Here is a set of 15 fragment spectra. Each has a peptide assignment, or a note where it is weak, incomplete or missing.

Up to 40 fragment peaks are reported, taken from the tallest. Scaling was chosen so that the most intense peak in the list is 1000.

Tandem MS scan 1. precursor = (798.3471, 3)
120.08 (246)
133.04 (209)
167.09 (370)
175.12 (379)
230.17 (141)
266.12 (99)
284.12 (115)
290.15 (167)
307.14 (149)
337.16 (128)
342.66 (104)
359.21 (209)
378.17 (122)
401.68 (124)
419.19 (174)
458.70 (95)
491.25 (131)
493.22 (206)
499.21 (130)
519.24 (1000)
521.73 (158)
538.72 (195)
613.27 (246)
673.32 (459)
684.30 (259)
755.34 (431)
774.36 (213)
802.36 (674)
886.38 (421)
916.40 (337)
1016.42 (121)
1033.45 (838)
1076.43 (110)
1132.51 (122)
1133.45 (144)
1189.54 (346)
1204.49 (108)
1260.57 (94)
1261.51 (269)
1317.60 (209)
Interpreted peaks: {"175.12": "y1 +R", "290.15": "y2 +D", "419.19": "y3 +E", "613.27": "y4 +H[Carbamidomethyl]", "307.14": "y4^2", "684.30": "y5 +A", "342.66": "y5^2", "755.34": "y6 +A", "378.17": "y6^2", "886.38": "y7 +M", "1033.45": "y8 +F", "1132.51": "y9 +V", "1189.54": "y10 +G", "1260.57": "y11 +A", "1317.60": "y12 +G", "359.21": "b1 +[TMT6plex]-E", "519.24": "b2 +C[Carbamidomethyl]", "673.32": "b4 +PG", "802.36": "b5 +E", "916.40": "b6 +N", "1076.43": "b7 +C[Carbamidomethyl]", "1133.45": "b8 +G", "1204.49": "b9 +A", "1261.51": "b10 +G", "1016.42": "y8-NH3", "491.25": "a2", "774.36": "a5", "266.12": "internal AH[Carbamidomethyl]", "284.12": "internal PGE", "337.16": "internal AAH[Carbamidomethyl]", "120.08": "immonium F", "133.04": "immonium C(cam)", "230.17": "whole tag"}
Assignment: [TMT6plex]-EC[Carbamidomethyl]PGENC[Carbamidomethyl]GAGVFMAAH[Carbamidomethyl]EDR
Confidence: 0.90

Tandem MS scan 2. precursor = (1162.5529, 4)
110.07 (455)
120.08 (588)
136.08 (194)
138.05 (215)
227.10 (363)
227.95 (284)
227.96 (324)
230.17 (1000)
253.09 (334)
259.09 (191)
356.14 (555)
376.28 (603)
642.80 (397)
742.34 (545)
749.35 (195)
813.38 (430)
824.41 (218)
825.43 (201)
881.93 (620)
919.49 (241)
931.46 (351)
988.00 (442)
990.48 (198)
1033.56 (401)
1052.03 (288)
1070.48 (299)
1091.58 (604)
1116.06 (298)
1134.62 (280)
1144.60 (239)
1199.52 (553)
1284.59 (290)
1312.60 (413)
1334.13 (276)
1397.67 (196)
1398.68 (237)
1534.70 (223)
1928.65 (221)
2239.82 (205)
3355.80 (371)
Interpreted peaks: {"742.34": "y6", "813.38": "y7 +A", "1070.48": "y9 +EQ", "1199.52": "y10 +E", "1312.60": "y11 +L", "825.43": "b5", "1284.59": "b9", "642.80": "b9^2", "1397.67": "b10 +I", "824.41": "b12^2 +IH", "881.93": "b13^2 +D", "931.46": "b14^2 +V", "988.00": "b15^2 +L", "1052.03": "b16^2 +Q", "1116.06": "b17^2 +Q", "1334.13": "b20^2 +C[Carbamidomethyl]FE", "227.10": "internal EP", "253.09": "internal HD", "259.09": "internal EE", "356.14": "internal EPE", "110.07": "immonium H", "120.08": "immonium F", "230.17": "whole tag", "1398.68": "b10 isotope"}
Assignment: [TMT6plex]-EHTIDNSEEIIHDVLQQC[Carbamidomethyl]FEPEEIAQLEEQAGNHVC[Carbamidomethyl]R with an M+1 precursor
Confidence: 0.90

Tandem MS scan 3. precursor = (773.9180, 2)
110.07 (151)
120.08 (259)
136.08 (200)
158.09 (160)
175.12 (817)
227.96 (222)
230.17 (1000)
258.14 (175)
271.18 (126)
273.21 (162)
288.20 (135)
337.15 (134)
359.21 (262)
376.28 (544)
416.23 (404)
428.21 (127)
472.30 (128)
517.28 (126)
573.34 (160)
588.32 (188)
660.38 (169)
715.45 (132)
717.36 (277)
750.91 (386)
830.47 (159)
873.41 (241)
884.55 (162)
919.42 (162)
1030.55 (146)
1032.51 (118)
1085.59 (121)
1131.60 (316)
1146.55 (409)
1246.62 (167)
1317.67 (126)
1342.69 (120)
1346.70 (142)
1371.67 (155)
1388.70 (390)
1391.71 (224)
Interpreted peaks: {"175.12": "y1 +R", "288.20": "y2 +I", "830.47": "y7", "1030.55": "y9 +AE", "1131.60": "y10 +T", "1246.62": "y11 +D", "416.23": "b2 +[TMT6plex]-AD", "517.28": "b3 +T", "588.32": "b4 +A", "717.36": "b5 +E", "919.42": "b7 +S[Formyl]S", "1032.51": "b8 +L", "1146.55": "b9 +N", "158.09": "y1-NH3", "271.18": "y2-NH3", "273.21": "a1", "230.17": "whole tag"}
Assignment: [TMT6plex]-ADTAES[Formyl]SLNIIR
Confidence: 0.65
Other possibilities: [TMT6plex]-ADTAESS[Formyl]LNIIR, 0.20
The site of the modification is ambiguous.

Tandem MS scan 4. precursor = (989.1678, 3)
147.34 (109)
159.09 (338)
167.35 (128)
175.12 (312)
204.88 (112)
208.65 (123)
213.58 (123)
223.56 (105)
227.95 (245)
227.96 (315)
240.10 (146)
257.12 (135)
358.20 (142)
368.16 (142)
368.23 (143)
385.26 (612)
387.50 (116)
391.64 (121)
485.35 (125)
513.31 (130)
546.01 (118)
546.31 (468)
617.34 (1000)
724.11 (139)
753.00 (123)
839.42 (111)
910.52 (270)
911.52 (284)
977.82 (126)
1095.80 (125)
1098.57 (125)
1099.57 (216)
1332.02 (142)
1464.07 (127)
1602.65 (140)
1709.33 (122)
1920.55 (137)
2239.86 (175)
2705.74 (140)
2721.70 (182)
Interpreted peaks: {"175.12": "y1 +R", "385.26": "y3 +PL", "513.31": "y4 +Q", "1098.57": "y9", "546.31": "b3 +[TMT6plex]-STQ", "617.34": "b4 +A", "910.52": "b7 +PPV", "368.23": "y3-NH3", "257.12": "internal QQ", "159.09": "immonium W", "911.52": "b7 isotope", "1099.57": "y9 isotope"}
Assignment: [TMT6plex]-STQAPPVWEQQQQQSQNQQQPLR with an M+2 precursor
Confidence: 0.50
Other possibilities: [TMT6plex]-STQAPPVWEQQQQQ[Deamidated]SQNQQQPLR with an M+1 precursor, 0.05; [TMT6plex]-STQAPPVWEQQ[Deamidated]QQQSQNQQQPLR with an M+1 precursor, 0.05; [TMT6plex]-STQAPPVWEQ[Deamidated]QQQQSQNQQQPLR with an M+1 precursor, 0.05; none of these, 0.35
Either deamidation, or the instrument picked a heavier isotope.

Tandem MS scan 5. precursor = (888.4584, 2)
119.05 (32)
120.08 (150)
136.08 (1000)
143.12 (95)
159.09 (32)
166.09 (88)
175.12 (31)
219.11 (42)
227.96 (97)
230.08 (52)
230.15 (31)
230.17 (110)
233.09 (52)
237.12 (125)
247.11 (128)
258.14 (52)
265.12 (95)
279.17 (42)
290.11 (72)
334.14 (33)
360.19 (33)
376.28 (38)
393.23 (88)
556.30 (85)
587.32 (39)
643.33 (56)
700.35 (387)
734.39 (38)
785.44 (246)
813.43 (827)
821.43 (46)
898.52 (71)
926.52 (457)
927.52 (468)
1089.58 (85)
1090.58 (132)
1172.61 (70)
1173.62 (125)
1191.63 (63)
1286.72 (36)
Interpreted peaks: {"166.09": "y1 +F", "279.17": "y2 +L", "393.23": "b1 +[TMT6plex]-Y", "556.30": "b2 +Y", "643.33": "b3 +S", "700.35": "b4 +G", "813.43": "b5 +L", "926.52": "b6 +I", "1089.58": "b7 +Y", "1172.61": "b8-H2O", "785.44": "a5", "898.52": "a6", "237.12": "internal YT-CO", "247.11": "internal YT-H2O", "258.14": "internal SGL", "265.12": "internal YT", "120.08": "immonium F", "136.08": "immonium Y", "230.17": "whole tag", "927.52": "b6 isotope"}
Assignment: [TMT6plex]-YYSGLIYTYSGLF
Confidence: 0.99

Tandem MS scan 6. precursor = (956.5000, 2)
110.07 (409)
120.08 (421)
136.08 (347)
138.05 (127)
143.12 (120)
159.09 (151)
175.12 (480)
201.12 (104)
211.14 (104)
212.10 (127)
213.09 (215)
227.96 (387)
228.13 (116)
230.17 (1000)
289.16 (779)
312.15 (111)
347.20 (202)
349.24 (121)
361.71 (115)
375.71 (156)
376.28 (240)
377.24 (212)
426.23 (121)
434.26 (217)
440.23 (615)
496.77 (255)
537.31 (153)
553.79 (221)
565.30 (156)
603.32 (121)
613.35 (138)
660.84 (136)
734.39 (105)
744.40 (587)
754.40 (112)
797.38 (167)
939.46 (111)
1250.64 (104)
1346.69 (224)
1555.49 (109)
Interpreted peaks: {"175.12": "y1 +R", "347.20": "y3 +TA", "797.38": "y7", "1346.69": "y12", "377.24": "b1 +[TMT6plex]-F", "434.26": "b2 +G", "565.30": "b3 +M", "349.24": "a1", "537.31": "a3", "120.08": "immonium F", "230.17": "whole tag"}
Assignment: [TMT6plex]-FGMPPILEFTSDTAR with an M+1 precursor
Confidence: 0.85
Other possibilities: none of these, 0.15

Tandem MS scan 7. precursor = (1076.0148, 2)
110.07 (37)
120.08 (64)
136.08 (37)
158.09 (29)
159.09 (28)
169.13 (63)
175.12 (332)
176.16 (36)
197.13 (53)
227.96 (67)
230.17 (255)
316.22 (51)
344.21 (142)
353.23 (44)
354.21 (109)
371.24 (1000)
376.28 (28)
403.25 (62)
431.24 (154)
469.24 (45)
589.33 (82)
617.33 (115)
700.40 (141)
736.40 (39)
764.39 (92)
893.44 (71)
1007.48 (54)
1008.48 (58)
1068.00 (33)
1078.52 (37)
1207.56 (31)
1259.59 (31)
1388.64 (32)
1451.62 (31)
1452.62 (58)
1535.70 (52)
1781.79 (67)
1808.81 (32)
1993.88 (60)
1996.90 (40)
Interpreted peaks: {"175.12": "y1 +R", "371.24": "y3 +PV", "700.40": "y6 +LTD", "344.21": "b1 +[TMT6plex]-N", "431.24": "b2 +S", "617.33": "b3 +W", "764.39": "b4 +F", "893.44": "b5 +E", "1007.48": "b6 +N", "1078.52": "b7 +A", "1207.56": "b8 +E", "1451.62": "b10 +ED", "158.09": "y1-NH3", "353.23": "y3-H2O", "354.21": "y3-NH3", "469.24": "y4-NH3", "316.22": "a1", "403.25": "a2", "589.33": "a3", "736.40": "a4", "169.13": "internal PV-CO", "197.13": "internal PV", "120.08": "immonium F", "159.09": "immonium W", "230.17": "whole tag", "1008.48": "b6 isotope"}
Assignment: [TMT6plex]-NSWFENAEEDLTDPVR
Confidence: 0.99

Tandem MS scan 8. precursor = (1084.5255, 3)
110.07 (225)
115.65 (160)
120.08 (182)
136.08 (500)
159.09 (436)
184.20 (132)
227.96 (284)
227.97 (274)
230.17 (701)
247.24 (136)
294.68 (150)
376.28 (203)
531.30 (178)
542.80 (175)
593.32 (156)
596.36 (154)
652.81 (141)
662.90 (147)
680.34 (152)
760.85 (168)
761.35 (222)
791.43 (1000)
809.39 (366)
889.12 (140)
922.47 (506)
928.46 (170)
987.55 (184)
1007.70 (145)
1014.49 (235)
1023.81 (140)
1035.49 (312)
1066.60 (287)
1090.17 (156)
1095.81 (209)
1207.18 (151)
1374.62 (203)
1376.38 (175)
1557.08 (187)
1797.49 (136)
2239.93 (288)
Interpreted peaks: {"376.28": "y1 +K[TMT6plex]", "791.43": "y5", "987.55": "y7 +PV", "542.80": "y8^2 +P", "680.34": "b4", "809.39": "b5 +E", "922.47": "b6 +L", "1374.62": "b9 +YC[Carbamidomethyl]E", "1066.60": "y8-H2O", "120.08": "immonium F", "136.08": "immonium Y", "230.17": "whole tag"}
Assignment: [TMT6plex]-SSFEELYC[Carbamidomethyl]EC[Carbamidomethyl]GAEVIYPPVPC[Carbamidomethyl]GTK[TMT6plex] with an M+1 precursor
Confidence: 0.90

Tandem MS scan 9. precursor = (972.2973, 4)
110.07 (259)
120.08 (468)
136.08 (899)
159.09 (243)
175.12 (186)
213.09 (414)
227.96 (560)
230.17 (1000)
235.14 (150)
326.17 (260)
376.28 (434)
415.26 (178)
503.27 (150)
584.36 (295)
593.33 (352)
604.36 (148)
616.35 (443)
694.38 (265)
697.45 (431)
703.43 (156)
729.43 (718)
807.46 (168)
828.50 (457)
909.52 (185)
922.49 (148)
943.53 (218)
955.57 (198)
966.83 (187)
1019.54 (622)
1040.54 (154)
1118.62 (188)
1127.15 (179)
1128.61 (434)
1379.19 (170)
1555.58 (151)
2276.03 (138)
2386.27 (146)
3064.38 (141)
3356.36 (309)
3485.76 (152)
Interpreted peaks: {"376.28": "y1 +K[TMT6plex]", "593.33": "y3 +GC[Carbamidomethyl]", "694.38": "y4 +T", "807.46": "y5 +L", "922.49": "y6 +D", "1019.54": "y7 +P", "1118.62": "y8 +V", "1127.15": "y16^2", "503.27": "b3 +[TMT6plex]-DTG", "616.35": "b4 +I", "729.43": "b5 +L", "828.50": "b6 +V", "943.53": "b7 +D", "1128.61": "b9 +GQ", "213.09": "internal PD", "326.17": "internal IPD", "584.36": "internal PEK[TMT6plex]", "697.45": "internal IPEK[TMT6plex]", "909.52": "internal PEK[TMT6plex]IPD", "136.08": "immonium Y", "230.17": "whole tag"}
Assignment: [TMT6plex]-DTGILVDGQYVEIPEK[TMT6plex]IPDIIVPDLTGC[Carbamidomethyl]K[TMT6plex] with an M+1 precursor
Confidence: 0.99

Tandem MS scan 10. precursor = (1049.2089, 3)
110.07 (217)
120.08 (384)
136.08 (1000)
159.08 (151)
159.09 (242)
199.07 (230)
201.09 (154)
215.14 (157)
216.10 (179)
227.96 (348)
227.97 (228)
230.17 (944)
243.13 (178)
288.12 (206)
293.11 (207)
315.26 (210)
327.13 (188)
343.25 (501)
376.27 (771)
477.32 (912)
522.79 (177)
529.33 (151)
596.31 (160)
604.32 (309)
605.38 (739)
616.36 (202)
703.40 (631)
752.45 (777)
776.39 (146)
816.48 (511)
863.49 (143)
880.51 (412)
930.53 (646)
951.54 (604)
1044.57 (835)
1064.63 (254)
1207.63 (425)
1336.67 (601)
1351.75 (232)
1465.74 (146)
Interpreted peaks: {"376.27": "y1 +K[TMT6plex]", "477.32": "y2 +T", "605.38": "y3 +Q", "752.45": "y4 +F", "880.51": "y5 +Q", "951.54": "y6 +A", "1064.63": "y7 +L", "1351.75": "y10 +SAE", "343.25": "b1 +[TMT6plex]-I", "529.33": "b2 +W", "616.36": "b3 +S", "703.40": "b4 +S", "816.48": "b5 +L", "930.53": "b6 +N", "1044.57": "b7 +N", "1207.63": "b8 +Y", "1336.67": "b9 +E", "863.49": "y5-NH3", "315.26": "a1", "159.08": "internal SA", "201.09": "internal AE", "215.14": "internal EL-CO", "216.10": "internal QS", "243.13": "internal EL", "288.12": "internal SAE", "293.11": "internal YE", "120.08": "immonium F", "136.08": "immonium Y", "159.09": "immonium W", "230.17": "whole tag"}
Assignment: [TMT6plex]-IWSSLNNYEQSELSAELAQFQTK[TMT6plex] with an M+1 precursor
Confidence: 0.50
Other possibilities: [TMT6plex]-IWSSLNNYEQ[Deamidated]SELSAELAQFQTK[TMT6plex], 0.35
Either deamidation, or the instrument picked a heavier isotope.

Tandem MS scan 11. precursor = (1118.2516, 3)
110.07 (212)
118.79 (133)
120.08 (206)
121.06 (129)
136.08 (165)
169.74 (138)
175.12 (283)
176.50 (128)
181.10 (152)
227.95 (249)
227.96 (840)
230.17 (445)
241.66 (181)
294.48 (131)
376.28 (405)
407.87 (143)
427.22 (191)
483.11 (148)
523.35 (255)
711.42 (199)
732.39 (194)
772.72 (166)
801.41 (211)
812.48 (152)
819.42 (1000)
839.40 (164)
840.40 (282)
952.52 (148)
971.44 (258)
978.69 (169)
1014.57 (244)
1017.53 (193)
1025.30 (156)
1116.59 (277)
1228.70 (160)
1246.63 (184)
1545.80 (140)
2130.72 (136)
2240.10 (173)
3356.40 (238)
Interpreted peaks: {"376.28": "y1 +K[TMT6plex]", "523.35": "y2 +F", "711.42": "y4 +ST", "812.48": "y5 +T", "1014.57": "y7 +TT", "1228.70": "y9 +TL", "732.39": "b5", "819.42": "b6 +S", "1017.53": "b8 +PT", "1116.59": "b9 +V", "801.41": "b6-H2O", "427.22": "internal PTVE", "120.08": "immonium F", "136.08": "immonium Y", "230.17": "whole tag"}
Assignment: [TMT6plex]-MGNSLSPTVEVTLEGDTYTLTTTSTFK[TMT6plex] with an M+1 precursor
Confidence: 0.90

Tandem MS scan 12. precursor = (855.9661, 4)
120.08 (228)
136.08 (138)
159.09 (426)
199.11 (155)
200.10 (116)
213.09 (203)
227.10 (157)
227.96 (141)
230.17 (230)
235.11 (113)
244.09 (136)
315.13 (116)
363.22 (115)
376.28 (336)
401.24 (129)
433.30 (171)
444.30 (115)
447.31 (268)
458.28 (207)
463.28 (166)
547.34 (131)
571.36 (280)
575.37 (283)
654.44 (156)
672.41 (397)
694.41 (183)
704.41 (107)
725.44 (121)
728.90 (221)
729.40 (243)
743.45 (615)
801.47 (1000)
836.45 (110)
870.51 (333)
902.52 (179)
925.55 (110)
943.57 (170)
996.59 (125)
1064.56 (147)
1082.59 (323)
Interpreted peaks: {"376.28": "y1 +K[TMT6plex]", "447.31": "y2 +A", "575.37": "y3 +Q", "704.41": "y4 +E", "801.47": "y5 +P", "401.24": "y5^2", "902.52": "y6 +T", "458.28": "b2 +[TMT6plex]-EV", "571.36": "b3 +I", "672.41": "b4 +T", "743.45": "b5 +A", "943.57": "b7 +LS", "725.44": "b5-H2O", "925.55": "b7-H2O", "996.59": "b8-H2O", "199.11": "internal TP", "200.10": "internal AQ", "227.10": "internal PE", "235.11": "internal YA", "244.09": "internal QD", "315.13": "internal AQD", "136.08": "immonium Y", "159.09": "immonium W", "230.17": "whole tag"}
Assignment: [TMT6plex]-EVITALSAQDQAWYALLTSNLTPEQAK[TMT6plex] with an M+1 precursor
Confidence: 0.85
Other possibilities: none of these, 0.15

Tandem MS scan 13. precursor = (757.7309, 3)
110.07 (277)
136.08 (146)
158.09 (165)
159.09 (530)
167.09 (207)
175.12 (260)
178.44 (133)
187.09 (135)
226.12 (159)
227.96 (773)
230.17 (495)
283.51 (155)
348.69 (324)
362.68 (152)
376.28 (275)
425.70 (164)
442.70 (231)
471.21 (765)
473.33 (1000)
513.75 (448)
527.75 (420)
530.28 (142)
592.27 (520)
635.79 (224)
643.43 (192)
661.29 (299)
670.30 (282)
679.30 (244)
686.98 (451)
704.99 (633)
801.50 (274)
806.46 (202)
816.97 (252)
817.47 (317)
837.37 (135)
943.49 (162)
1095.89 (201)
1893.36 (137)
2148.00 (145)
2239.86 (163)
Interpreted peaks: {"376.28": "y1 +K[TMT6plex]", "473.33": "y2 +P", "643.43": "y4 +GL", "801.50": "y6 +SA", "530.28": "b3 +[TMT6plex]-GQD", "362.68": "b4^2 +H[Carbamidomethyl]", "442.70": "b5^2 +C[Carbamidomethyl]", "471.21": "b6^2 +G", "527.75": "b7^2 +I", "592.27": "b8^2 +E", "635.79": "b9^2 +S", "679.30": "b10^2 +S", "670.30": "b10-H2O^2", "110.07": "immonium H", "230.17": "whole tag"}
Assignment: [TMT6plex]-GQDH[Carbamidomethyl]C[Carbamidomethyl]GIESSISAGLPK[TMT6plex]
Confidence: 0.75
Other possibilities: none of these, 0.25

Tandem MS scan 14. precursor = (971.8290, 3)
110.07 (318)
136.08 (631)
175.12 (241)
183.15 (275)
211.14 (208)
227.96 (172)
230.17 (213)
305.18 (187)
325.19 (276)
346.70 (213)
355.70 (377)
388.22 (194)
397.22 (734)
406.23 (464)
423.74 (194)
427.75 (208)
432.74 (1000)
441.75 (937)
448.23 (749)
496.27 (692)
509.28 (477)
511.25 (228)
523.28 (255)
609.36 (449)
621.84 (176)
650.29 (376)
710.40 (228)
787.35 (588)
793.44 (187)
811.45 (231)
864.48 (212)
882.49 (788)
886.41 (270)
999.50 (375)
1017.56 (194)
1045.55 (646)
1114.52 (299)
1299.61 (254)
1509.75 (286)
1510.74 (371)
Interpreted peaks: {"175.12": "y1 +R", "448.23": "y3 +WS", "650.29": "y5 +SD", "787.35": "y6 +H", "886.41": "y7 +V", "999.50": "y8 +I", "1114.52": "y9 +D", "1299.61": "y11 +NA", "1509.75": "y13 +PL", "496.27": "b2 +[TMT6plex]-EH", "609.36": "b3 +I", "305.18": "b3^2", "710.40": "b4 +T", "355.70": "b4^2", "811.45": "b5 +T", "406.23": "b5^2", "882.49": "b6 +A", "441.75": "b6^2", "1045.55": "b7 +Y", "523.28": "b7^2", "346.70": "b4-H2O^2", "793.44": "b5-H2O", "397.22": "b5-H2O^2", "432.74": "b6-H2O^2", "1017.56": "a7", "183.15": "internal PL-CO", "211.14": "internal PL", "325.19": "internal PLN", "511.25": "internal PLNAD", "110.07": "immonium H", "136.08": "immonium Y", "230.17": "whole tag", "1510.74": "y13 isotope"}
Assignment: [TMT6plex]-EHITTAYITGSPLNADIVHSDWSR with an M+1 precursor
Confidence: 0.99

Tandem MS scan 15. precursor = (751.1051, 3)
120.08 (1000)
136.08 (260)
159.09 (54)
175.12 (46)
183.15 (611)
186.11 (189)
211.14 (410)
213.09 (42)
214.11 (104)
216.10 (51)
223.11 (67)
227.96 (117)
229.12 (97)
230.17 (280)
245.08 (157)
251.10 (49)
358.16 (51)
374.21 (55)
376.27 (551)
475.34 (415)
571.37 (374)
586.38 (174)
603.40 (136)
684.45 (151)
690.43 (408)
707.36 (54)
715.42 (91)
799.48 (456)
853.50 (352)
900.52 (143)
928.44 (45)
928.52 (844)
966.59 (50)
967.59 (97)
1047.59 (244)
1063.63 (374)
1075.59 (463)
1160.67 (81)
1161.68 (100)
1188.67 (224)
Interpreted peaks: {"376.27": "y1 +K[TMT6plex]", "475.34": "y2 +V", "603.40": "y3 +Q", "690.43": "y4 +S", "853.50": "y5 +Y", "966.59": "y6 +I", "1063.63": "y7 +P", "571.37": "b2 +[TMT6plex]-IK[Succinyl]", "684.45": "b3 +L", "799.48": "b4 +D", "928.52": "b5 +E", "1075.59": "b6 +F", "1188.67": "b7 +L", "586.38": "y3-NH3", "900.52": "a5", "1047.59": "a6", "1160.67": "a7", "183.15": "internal LP-CO", "211.14": "internal LP", "216.10": "internal SQ", "223.11": "internal YS-CO", "229.12": "internal LD", "245.08": "internal DE", "251.10": "internal YS", "358.16": "internal LDE", "374.21": "internal PIY", "120.08": "immonium F", "136.08": "immonium Y", "230.17": "whole tag", "1161.68": "a7 isotope"}
Assignment: [TMT6plex]-IK[Succinyl]LDEFLPIYSQVK[TMT6plex]
Confidence: 0.90

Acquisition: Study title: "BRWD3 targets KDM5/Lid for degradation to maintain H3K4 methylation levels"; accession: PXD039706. Species: Drosophila melanogaster. The sample: material: embryos; time: 18-24 h after egg laying; extract: anti-HA immunoprecipitation; mixed conditions: BRWD3-HA IP and Oregon-R control IP, 3 replicates each. Cleavage enzyme: trypsin. Note that the data were acquired on Orbitrap Fusion with HCD fragmentation.